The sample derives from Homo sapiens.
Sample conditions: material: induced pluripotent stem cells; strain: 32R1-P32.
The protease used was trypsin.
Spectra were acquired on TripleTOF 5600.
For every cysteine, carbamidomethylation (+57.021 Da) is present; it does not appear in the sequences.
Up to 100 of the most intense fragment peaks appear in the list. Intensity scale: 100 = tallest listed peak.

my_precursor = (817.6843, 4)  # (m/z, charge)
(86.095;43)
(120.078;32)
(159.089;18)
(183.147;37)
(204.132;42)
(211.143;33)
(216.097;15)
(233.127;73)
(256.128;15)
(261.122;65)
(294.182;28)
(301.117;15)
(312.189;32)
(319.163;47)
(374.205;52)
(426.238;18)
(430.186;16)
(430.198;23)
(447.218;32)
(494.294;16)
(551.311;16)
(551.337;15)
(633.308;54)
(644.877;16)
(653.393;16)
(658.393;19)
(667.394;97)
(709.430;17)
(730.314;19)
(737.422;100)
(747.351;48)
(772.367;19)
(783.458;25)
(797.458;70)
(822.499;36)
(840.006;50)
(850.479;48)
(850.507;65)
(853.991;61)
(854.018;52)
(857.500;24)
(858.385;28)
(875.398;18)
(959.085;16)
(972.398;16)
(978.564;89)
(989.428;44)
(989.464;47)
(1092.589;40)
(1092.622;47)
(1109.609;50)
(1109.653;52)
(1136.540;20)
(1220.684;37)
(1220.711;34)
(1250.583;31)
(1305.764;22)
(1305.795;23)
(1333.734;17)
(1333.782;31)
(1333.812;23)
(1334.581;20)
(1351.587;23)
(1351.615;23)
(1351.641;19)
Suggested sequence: (pyro)-QRLLGWIQNKIPYLPITNFNQNWQDGK
ID confidence: 99%
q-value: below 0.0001
Species: Homo sapiens
Precursor neutral mass: 3266.708 Da
Residues whose order the peaks leave open: Q1-G5, P12-Y13, P15-I16, G26-K27
Ion assignments: 86.095 immonium L/I, 120.078 immonium F, 159.089 immonium W, 204.132 y2+, 211.143 internal IP, 216.097 internal TN, 301.117 internal QDG, 319.163 y3+, 426.238 internal PITN, 430.198 y4-NH3+, 447.218 y4+, 551.337 b5+, 633.308 y5+, 658.393 b11-H2O++, 667.394 b11++, 730.314 y6-NH3+, 737.422 b6+, 747.351 y6+, 772.367 y13-H2O++, 797.458 b13++, 822.499 a7+, 850.507 b7+, 853.991 b14++, 858.385 y7-NH3+, 875.398 y7+, 972.398 y8-NH3+, 978.564 b8+, 989.428 y8+, 1092.589 b9+, 1136.540 y9+, 1220.684 b10+, 1250.583 y10+, 1333.782 b11+, 1334.581 y11-NH3+, 1351.615 y11+